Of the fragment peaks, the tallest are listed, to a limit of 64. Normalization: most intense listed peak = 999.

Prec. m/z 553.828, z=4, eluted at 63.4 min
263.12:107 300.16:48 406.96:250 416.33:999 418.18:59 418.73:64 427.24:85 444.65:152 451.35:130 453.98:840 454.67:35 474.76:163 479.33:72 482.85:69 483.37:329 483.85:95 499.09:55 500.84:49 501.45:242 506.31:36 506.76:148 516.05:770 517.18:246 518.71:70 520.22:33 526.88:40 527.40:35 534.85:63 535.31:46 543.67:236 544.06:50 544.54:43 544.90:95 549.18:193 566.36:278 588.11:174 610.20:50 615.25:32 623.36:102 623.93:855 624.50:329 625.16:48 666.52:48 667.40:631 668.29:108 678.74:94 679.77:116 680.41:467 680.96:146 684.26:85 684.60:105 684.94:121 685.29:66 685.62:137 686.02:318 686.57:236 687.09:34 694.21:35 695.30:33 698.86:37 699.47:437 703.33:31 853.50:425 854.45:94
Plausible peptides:
  [+304.2071]-LK[+304.2071]DSGHIWTDK[+304.2071], probability 0.99
Modifications: a TMTpro tag on the N-terminus, a TMTpro tag on K2 and a TMTpro tag on K11
Calculated monoisotopic mass: 2211.2833 Da
Explained intensity: 57%
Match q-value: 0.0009
From protein: Dihydrolipoamide dehydrogenase (KY5_5052, A0A291QE33)
Position in protein: 302-312
Organism: Streptomyces formicae
Precursor neutral mass: 2211.283 Da
Residues whose order the peaks leave open: K2-D3, G5-H6
Peaks accounted for: 451.35 (y1), 566.36 (y2), 667.40 (y3), 853.50 (y4), 427.24 (y4^2), 624.50 (y8^2), 418.18 (b1), 483.37 (b3^2), 526.88 (b4^2), 623.93 (b6^2), 416.33 (b6^3), 680.41 (b7^2), 453.98 (b7^3), 516.05 (b8^3), 588.11 (b10^3), 668.29 (y3 iso1), 854.45 (y4 iso1)

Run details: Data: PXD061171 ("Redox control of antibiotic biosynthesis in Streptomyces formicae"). Sampled organism(s): Streptomyces formicae. Sample conditions: material: whole-cell biomass; medium: SFM agar; time: 5 days growth. The enzyme used for digestion was trypsin. Acquisition: CID on Orbitrap Eclipse. The fragment scans are low resolution (about ±0.5 m/z).